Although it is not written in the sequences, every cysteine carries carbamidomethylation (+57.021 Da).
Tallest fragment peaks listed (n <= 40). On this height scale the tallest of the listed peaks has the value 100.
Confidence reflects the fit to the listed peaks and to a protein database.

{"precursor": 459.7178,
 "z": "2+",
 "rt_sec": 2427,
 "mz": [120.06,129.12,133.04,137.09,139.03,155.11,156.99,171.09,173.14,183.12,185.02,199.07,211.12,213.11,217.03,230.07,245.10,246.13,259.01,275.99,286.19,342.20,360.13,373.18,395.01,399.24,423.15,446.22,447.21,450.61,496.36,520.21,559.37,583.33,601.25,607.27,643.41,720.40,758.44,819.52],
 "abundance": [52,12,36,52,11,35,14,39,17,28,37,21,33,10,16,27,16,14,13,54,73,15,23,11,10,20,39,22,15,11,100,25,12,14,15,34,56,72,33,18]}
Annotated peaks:
120.06 Imm-F
133.04 a1
137.09 y1-H2O
155.11 y1
275.99 b2
286.19 y2
395.01 a3
399.24 y3
423.15 b3
450.61 precursor-H2O(2+)
496.36 y4
520.21 b4
643.41 y5
758.44 y6
Suggested sequence: CDFPIMK[+8.0142]
Conf.: 0.99
Theoretical neutral mass: 917.4230 Da
Intensity explained: 52%
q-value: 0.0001
From protein: Lactoylglutathione lyase (GLO1, Q04760)
Location: 61-67

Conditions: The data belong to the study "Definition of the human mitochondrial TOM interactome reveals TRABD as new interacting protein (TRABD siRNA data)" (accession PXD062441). Organism(s): Homo sapiens. Recorded for this sample: strain: HEK293 Flp-In T-REx; material: whole cell lysate; medium: SILAC DMEM high glucose with 10% dialyzed FBS; time: 72 h after siRNA transfection; silac mix: TRABD siRNA versus non-targeting siRNA. The protease used was trypsin. Instrument used: Orbitrap Ascend. Fragmentation used: HCD. MS2 resolution: low (0.5 m/z tolerance).